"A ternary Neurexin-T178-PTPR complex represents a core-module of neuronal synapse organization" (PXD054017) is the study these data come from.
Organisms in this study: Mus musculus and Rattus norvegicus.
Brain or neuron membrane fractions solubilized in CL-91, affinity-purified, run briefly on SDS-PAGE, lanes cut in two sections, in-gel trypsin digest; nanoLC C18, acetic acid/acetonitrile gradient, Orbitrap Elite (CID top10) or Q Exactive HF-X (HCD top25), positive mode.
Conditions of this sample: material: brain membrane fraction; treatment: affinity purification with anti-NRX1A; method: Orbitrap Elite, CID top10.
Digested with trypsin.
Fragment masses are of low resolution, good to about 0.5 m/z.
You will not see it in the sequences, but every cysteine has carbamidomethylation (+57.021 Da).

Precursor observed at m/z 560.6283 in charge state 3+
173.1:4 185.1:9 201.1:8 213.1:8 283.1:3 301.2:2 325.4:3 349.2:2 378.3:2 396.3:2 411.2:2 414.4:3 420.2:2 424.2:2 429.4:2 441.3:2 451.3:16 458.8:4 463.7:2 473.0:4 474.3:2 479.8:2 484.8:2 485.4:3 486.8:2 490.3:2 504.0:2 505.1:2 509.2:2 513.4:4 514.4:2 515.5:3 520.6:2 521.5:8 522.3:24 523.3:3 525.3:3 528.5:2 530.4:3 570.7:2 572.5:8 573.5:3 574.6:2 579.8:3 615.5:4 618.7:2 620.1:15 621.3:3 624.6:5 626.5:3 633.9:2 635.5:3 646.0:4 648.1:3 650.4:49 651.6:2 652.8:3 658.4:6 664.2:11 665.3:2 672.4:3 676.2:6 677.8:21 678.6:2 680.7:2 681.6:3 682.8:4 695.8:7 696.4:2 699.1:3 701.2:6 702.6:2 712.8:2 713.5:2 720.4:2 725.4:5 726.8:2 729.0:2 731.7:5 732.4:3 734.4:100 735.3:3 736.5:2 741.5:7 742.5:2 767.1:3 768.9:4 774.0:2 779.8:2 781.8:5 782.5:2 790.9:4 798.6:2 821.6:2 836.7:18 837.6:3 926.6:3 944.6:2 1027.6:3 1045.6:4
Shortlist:
1. VILDMEDKTLAFER (confidence 0.99)
Modifications: none | Formula: C74H122N18O24S | Calculated mass: 1678.8600 Da | Precursor error: +1.8 ppm | Explained intensity: 39% | Bonds covered: 7 of 13 | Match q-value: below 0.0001 | Observed mass: 1678.863 Da | Residues the ladder does not order: V1-I2, E6-T9, F12-R14
Ion assignments:
451.3: y3
522.3: y4
635.5: y5
620.1: y10 2+
677.8: y11 2+
734.4: y12 2+
213.1: b2
572.5: b5
1045.6: b9
185.1: a2
573.5: b5 13C